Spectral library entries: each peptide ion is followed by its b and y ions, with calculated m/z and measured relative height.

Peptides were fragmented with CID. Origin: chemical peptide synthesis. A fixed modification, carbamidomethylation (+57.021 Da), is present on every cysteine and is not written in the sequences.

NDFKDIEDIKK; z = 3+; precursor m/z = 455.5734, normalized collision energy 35
138.108		1 y2++
147.113		3 y1
194.650		8 y3++
230.077		11 b2
252.163		9 y4++
253.124		1 b4++
275.208		3 y2
310.637		1 b5++
316.684		3 y5++
367.179		1 b6++
373.226		49 y6++
377.146		4 b3
388.292		8 y3
430.740		26 y7++
431.701		7 b7++
489.214		2 b8++
494.787		14 y8++
503.319		28 y4
505.241		2 b4
545.756		1 b9++
568.322		100 y9++
609.804		1 b10++
620.267		21 b5
625.835		58 y10++
632.361		16 y5
733.352		5 b6
745.445		2 y6
860.472		4 y7
862.394		2 b7
977.421		3 b8
988.567		1 y8
1090.505		2 b9

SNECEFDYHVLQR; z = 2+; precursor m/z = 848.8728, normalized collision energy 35
303.178		12 y2
331.125		7 b3
408.230		1 y6++
416.262		57 y3
491.155		5 b4
515.330		48 y4
539.277		6 y8++
620.198		11 b5
641.246		1 b10++
652.389		90 y5
683.814		49 y10++
748.335		40 y11++
761.817		1 b12++
767.266		8 b6
805.357		12 y12++
815.452		100 y6
882.293		17 b7
930.479		67 y7
1045.357		10 b8
1077.548		71 y8
1182.416		40 b9
1206.590		33 y9
1281.484		66 b10
1366.621		18 y10
1394.568		24 b11
1495.663		5 y11
1522.627		20 b12

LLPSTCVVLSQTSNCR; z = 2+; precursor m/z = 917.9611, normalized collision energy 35
324.228		1 b3
335.150		2 y2
411.260		1 b4
449.193		3 y3
483.227		1 y8++
512.308		1 b5
532.761		1 y9++
536.225		6 y4
582.296		1 y10++
637.272		8 y5
662.311		1 y11++
672.339		1 b6
712.835		1 y12++
765.331		7 y6
771.407		3 b7
804.877		100 y14++
852.363		23 y7
861.419		2 y15++
870.475		8 b8
965.447		14 y8
983.559		8 b9
1064.515		8 y9
1070.591		3 b10
1163.584		3 y10
1198.650		3 b11
1299.698		3 b12
1323.614		3 y11
1386.730		1 b13
1424.662		1 y12
1500.773		1 b14
1511.694		1 y13
1608.747		2 y14
1660.803		1 b15
1721.831		1 y15

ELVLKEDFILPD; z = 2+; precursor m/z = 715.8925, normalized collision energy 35
231.098		80 y2
243.134		26 b2
342.202		11 b3
344.182		24 y3
356.716		9 b6++
414.229		4 b7++
455.286		19 b4
457.266		6 y4
544.305		22 b9++
545.295		11 y9++
583.381		69 b5
604.334		9 y5
848.404		3 y7
974.519		8 b8
1087.603		29 b9
1089.583		2 y9
1188.651		15 y10
1200.688		100 b10
1301.735		8 y11

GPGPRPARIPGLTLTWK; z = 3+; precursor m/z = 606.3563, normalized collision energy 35
212.103		1 b3
233.132		1 b5++
274.166		1 y4++
317.177		1 b7++
333.192		14 y2
381.231		17 y6++
395.228		20 b8++
434.240		10 y3
451.770		4 b9++
458.269		7 y8++
465.257		4 b5
500.296		2 b10++
514.811		22 y9++
528.807		19 b11++
547.324		4 y4
562.310		2 b6
585.349		22 b12++
592.861		10 y10++
628.380		4 y11++
633.347		3 b7
635.873		19 b13++
648.372		5 y5
676.906		4 y12++
692.415		41 b14++
742.938		100 b15++
761.456		41 y6
789.448		4 b8
803.483		6 y14++
818.477		9 y7
831.994		2 y15++
835.978		98 b16++
880.520		2 y16++
902.532		2 b9
915.530		13 y8
999.585		1 b10
1028.614		3 y9
1056.606		7 b11
1184.715		1 y10
1484.870		1 b15

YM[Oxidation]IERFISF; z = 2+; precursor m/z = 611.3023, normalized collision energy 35
253.118		24 y2
311.106		6 b2
335.190		2 y5++
355.171		4 b5++
366.202		4 y3
424.190		3 b3
456.253		4 y7++
485.247		15 b7++
513.271		9 y4
528.763		100 b8++
553.233		7 b4
669.372		3 y5
709.334		4 b5
798.414		5 y6
856.402		4 b6
911.499		15 y7
969.486		36 b7
1056.518		19 b8
1058.534		1 y8

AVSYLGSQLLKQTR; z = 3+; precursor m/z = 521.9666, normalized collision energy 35
171.113		4 b2
175.119		1 y1
258.145		1 b3
266.664		1 y4++
276.167		1 y2
323.206		1 y5++
379.748		1 y6++
404.225		1 y3
421.208		1 b4
443.777		1 y7++
487.293		1 y8++
515.804		35 y9++
532.320		1 y4
534.292		2 b5
572.346		7 y10++
580.837		1 b11++
591.314		1 b6
644.867		1 b12++
645.404		1 y5
653.878		6 y11++
678.346		1 b7
695.390		1 b13++
697.394		100 y12++
746.928		1 y13++
758.488		1 y6
806.404		1 b8
919.488		1 b9
973.579		1 y8
1030.600		1 y9
1032.572		1 b10

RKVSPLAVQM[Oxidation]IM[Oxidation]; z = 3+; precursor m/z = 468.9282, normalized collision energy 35
143.105		1 b2++
166.053		13 y1
236.156		1 b4++
279.137		8 y2
284.682		1 b5++
285.203		1 b2
341.224		6 b6++
376.742		11 b7++
384.272		1 b3
426.277		18 b8++
471.304		1 b4
490.306		6 b9++
554.231		8 y4
563.824		24 b10++
568.357		1 b5
620.366		100 b11++
653.300		3 y5
681.441		1 b6
724.337		2 y6
752.478		1 b7
837.421		1 y7
851.546		1 b8
934.474		1 y8
979.605		1 b9
1126.640		1 b10

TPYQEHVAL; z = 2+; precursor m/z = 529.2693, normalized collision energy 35
199.108		3 b2
203.139		8 y2
220.137		1 y4++
284.658		1 y5++
302.207		2 y3
362.171		3 b3
378.669		27 b6++
428.203		63 b7++
430.219		19 y7++
439.266		3 y4
463.722		100 b8++
478.745		28 y8++
490.230		3 b4
568.309		4 y5
619.272		3 b5
696.367		5 y6
756.331		26 b6
855.400		18 b7
859.431		12 y7
926.437		4 b8
956.484		1 y8

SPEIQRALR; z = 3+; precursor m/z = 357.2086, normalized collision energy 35
144.605		1 y2++
175.119		1 y1
180.124		1 y3++
185.092		8 b2
288.203		1 y2
314.135		5 b3
322.204		16 y5++
359.240		1 y3
378.746		33 y6++
391.711		1 b7++
427.219		1 b4
443.267		100 y7++
448.253		1 b8++
491.793		40 y8++
515.341		1 y4
555.277		1 b5
643.400		1 y5
711.378		1 b6
782.416		1 b7

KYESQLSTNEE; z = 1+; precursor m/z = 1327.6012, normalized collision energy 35
391.146		1 y3
421.208		2 b3
492.194		2 y4
508.240		5 b4
579.226		4 y5
636.299		13 b5
692.310		6 y6
749.383		64 b6
820.368		5 y7
836.415		32 b7
907.400		9 y8
937.463		38 b8
1036.443		3 y9
1051.505		50 b9
1180.548		100 b10
1199.506		12 y10

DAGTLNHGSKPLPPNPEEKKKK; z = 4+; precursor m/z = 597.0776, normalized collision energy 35
177.804		1 y4+++
187.071		17 b2
202.155		1 y3++
244.093		7 b3
266.202		1 y4++
275.208		5 y2
296.183		1 y7+++
327.830		3 b10+++
330.724		3 y5++
334.198		1 y8+++
345.140		14 b4
355.167		1 b7++
360.181		1 b11+++
366.549		1 y9+++
383.678		1 b8++
395.245		2 y6++
398.900		11 y10+++
403.303		4 y3
427.194		1 b9++
430.226		5 b13+++
436.594		1 y11+++
443.771		24 y7++
458.225		5 b5
491.241		9 b10++
500.592		3 b15+++
500.793		3 y8++
511.643		6 y13+++
531.398		16 y4
532.943		2 b16+++
539.767		6 b11++
540.654		7 y14+++
549.319		9 y9++
559.661		23 y15+++
572.267		25 b6
575.957		35 b17+++
596.309		1 b12++
618.971		2 b18+++
643.362		42 y17+++
654.388		9 y11++
660.440		15 y5
661.669		5 b19+++
681.057		2 y18+++
702.914		100 y12++
709.326		47 b7
750.384		48 b15++
757.425		7 y21+++
766.348		6 b8
766.962		4 y13++
789.483		4 y6
798.910		1 b16++
810.478		3 y14++
838.988		9 y15++
853.380		16 b9
863.431		7 b17++
886.536		20 y7
907.518		3 y16++
927.953		9 b18++
964.539		8 y17++
981.475		17 b10
992.000		1 b19++
1000.579		2 y8
1021.081		1 y18++
1056.048		3 b20++
1071.605		1 y19++
1078.528		1 b11
1097.631		4 y9
1135.634		1 y21++
1191.612		3 b12
1194.684		3 y10
1288.664		1 b13
1307.768		1 y11
1404.821		1 y12
1499.760		1 b15

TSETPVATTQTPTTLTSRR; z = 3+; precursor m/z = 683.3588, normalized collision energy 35
189.087		1 b2
260.154		1 y4++
316.696		1 y5++
318.130		1 b3
331.220		1 y2
367.219		1 y6++
418.252		1 y3
419.177		7 b4
466.270		1 y8++
516.793		1 y9++
519.300		1 y4
580.823		2 y10++
615.298		7 b6
631.347		2 y11++
681.870		1 y12++
686.336		1 b7
717.389		9 y13++
733.432		1 y6
766.923		4 y14++
787.383		1 b8
815.450		100 y15++
834.479		1 y7
865.973		25 y16++
888.431		1 b9
937.479		1 b18++
974.011		2 y18++
1016.490		1 b10
1032.580		1 y9
1117.537		1 b11
1160.638		1 y10
1261.686		1 y11